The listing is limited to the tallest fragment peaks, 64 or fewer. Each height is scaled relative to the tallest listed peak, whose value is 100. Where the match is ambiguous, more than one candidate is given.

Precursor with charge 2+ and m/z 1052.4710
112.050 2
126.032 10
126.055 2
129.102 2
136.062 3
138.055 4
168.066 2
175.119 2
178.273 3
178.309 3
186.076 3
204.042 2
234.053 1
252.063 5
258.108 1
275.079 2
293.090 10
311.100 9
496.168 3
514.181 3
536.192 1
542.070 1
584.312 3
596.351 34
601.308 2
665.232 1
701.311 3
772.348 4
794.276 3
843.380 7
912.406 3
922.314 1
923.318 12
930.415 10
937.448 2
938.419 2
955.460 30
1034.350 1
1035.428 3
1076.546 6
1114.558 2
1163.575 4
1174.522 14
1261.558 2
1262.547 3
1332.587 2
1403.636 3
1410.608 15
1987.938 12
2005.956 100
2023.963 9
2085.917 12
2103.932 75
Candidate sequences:
1. KEGEGAEAASPGEQS(ph)PPVQR (90%)
Elemental formula: C83H135N26O36P
Calculated mass: 2102.9270 Da
Error: +0.2 ppm
Bond coverage: 6 of 19
Precursor neutral mass: 2102.927 Da
Stretches of unproven order: K1-E7, P11-S15, P16-Q19
Assignments: 175.119: y1, 258.108: EGA internal, 596.351: y5, 701.311: b7, 772.348: b8, 843.380: b9, 912.406: b10-H2O, 930.415: b10, 1076.546: y10-H3PO4, 1163.575: y11-H3PO4, 1174.522: y10, 1261.558: y11, 1332.587: y12, 1403.636: y13, 1410.608: b15-H3PO4, 2103.932: precursor

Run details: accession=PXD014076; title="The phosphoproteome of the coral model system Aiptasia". The sample was sourced from Exaiptasia diaphana. Recorded for this sample: material: whole anemones; extract: TiO2 phosphopeptide enrichment after high pH fractionation. Digestion: trypsin. Peaks come from MaxQuant's processed lists, in which most multiply charged fragments are given as 1+.